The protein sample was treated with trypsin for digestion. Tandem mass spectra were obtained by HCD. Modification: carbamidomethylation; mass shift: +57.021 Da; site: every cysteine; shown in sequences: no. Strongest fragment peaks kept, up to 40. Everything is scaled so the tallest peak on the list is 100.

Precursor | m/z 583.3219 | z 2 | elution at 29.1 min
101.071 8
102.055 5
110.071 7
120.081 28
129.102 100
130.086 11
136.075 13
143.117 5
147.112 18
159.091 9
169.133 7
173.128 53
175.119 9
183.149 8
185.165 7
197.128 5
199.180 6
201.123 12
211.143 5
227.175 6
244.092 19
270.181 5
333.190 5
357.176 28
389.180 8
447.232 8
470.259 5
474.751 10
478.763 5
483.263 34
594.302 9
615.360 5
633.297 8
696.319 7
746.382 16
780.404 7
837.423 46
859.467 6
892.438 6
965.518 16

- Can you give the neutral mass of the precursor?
  Multiplying (m/z − 1.00728) by 2 gives a neutral mass of 1164.629 Da.

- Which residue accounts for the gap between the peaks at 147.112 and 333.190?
  The interval measures 186.078 and matches tryptophan (W), residue mass 186.079.

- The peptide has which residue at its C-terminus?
  K, lysine.

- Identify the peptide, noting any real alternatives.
  SLKGSVFGGWK
Estimated confidence: confident

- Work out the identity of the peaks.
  [(129.102, "y1-H2O"), (173.128, "a2"), (837.423, "y8"), (483.263, "y9^2"), (120.081, "imm. F"), (147.112, "y1"), (965.518, "y9"), (201.123, "b2"), (130.086, "y1-NH3"), (474.751, "y9-NH3^2"), (159.091, "imm. W"), (594.302, "y5"), (447.232, "y4"), (780.404, "y7"), (333.190, "y2")]

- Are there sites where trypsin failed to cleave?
  1 skipped, after K3.